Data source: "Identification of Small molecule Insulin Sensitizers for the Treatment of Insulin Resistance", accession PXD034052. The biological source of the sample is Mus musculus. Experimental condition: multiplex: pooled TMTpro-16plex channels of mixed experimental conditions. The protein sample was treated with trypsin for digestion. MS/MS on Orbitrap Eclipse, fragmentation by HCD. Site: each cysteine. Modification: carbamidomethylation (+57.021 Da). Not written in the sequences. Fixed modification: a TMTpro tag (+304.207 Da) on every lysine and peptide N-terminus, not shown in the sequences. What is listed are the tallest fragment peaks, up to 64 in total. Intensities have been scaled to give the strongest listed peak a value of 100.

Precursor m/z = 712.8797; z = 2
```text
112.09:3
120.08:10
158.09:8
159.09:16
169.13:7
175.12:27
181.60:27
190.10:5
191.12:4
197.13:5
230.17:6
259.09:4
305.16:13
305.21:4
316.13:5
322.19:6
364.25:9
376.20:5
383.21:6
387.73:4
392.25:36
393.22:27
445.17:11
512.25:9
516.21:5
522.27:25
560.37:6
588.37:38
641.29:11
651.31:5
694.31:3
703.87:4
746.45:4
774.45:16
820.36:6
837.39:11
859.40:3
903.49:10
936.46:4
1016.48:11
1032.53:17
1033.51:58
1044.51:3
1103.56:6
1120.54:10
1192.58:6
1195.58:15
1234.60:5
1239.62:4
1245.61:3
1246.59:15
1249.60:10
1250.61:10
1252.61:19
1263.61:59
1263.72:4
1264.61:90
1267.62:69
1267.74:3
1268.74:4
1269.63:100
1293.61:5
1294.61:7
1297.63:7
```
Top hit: SPVWEEAFR
Estimated probability: 99%
Runners-up: none in contention
Calculated monoisotopic mass: 1423.7421 Da
Mass error: +2.0 ppm
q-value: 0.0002
Protein match: Extended synaptotagmin-1 (Esyt1, Q3U7R1)
Protein positions: 512-520
Taxon: Mus musculus
Peptide ends: one end was not made by the enzyme
Order taken from the database: none
What each peak is:
112.09	imm. R-NH3
120.08	imm. F
158.09	y1-NH3
159.09	imm. W
175.12	y1
305.16	y2-NH3
305.21	cleaved tag
322.19	y2
364.25	a1
376.20	y3-NH3
383.21	internal PVW
392.25	b1
393.22	y3
445.17	internal WEE
512.25	internal PVWE
516.21	internal WEEA
522.27	y4
560.37	a3
588.37	b3
641.29	internal PVWEE
651.31	y5
703.87	prec-H2O(2+)
746.45	a4
774.45	b4
820.36	y6-NH3
837.39	y6
903.49	b5
936.46	y7
1016.48	y8-NH3
1032.53	b6
1033.51	y8
1103.56	b7